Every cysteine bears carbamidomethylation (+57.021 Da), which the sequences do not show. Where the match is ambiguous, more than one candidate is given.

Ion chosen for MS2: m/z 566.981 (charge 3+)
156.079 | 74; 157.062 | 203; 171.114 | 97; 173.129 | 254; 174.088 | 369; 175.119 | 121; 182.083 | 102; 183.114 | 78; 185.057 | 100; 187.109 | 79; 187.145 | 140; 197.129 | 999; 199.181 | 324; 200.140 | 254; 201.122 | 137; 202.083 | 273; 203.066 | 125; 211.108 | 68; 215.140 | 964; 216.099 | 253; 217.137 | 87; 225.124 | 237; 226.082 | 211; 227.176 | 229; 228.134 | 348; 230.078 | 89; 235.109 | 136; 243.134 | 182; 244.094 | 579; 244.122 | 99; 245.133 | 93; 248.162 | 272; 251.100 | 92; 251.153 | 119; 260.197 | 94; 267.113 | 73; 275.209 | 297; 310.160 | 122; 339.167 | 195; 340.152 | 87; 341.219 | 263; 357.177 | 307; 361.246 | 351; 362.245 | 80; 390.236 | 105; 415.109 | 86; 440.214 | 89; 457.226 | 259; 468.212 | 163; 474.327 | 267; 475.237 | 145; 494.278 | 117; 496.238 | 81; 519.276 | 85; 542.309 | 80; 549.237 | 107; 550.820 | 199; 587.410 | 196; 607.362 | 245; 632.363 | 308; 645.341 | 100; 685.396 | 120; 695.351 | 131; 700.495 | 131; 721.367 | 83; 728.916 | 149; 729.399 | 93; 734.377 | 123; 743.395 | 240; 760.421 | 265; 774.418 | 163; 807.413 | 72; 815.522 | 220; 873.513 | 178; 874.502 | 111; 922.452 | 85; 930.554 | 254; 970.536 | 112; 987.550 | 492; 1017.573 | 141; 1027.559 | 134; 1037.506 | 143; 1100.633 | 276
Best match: EINELLNIQLEDKK [0.99]
Molecular formula: C74H127N19O26
Calculated mass: 1697.9200 Da
Matched intensity: 34%
Bond coverage: 11 of 13
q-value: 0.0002
Measured neutral mass: 1697.921 Da
Marked peaks: y3-17^2 (187.109), a2 (215.140), b2-18 (225.124), b2 (243.134), y2 (275.209), b3-18 (339.167), b3-17 (340.152), internal-LLN (341.219), b3 (357.177), y3 (390.236), b4-18 (468.212), y8^2 (494.278), y4 (519.276), y9-17^2 (542.309), y9^2 (550.820), y10^2 (607.362), y5 (632.363), y6-17 (743.395), y6 (760.421), y7 (873.513), y8 (987.550), y9 (1100.633)

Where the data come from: Enzyme used for proteolysis: trypsin. Fragmentation | HCD.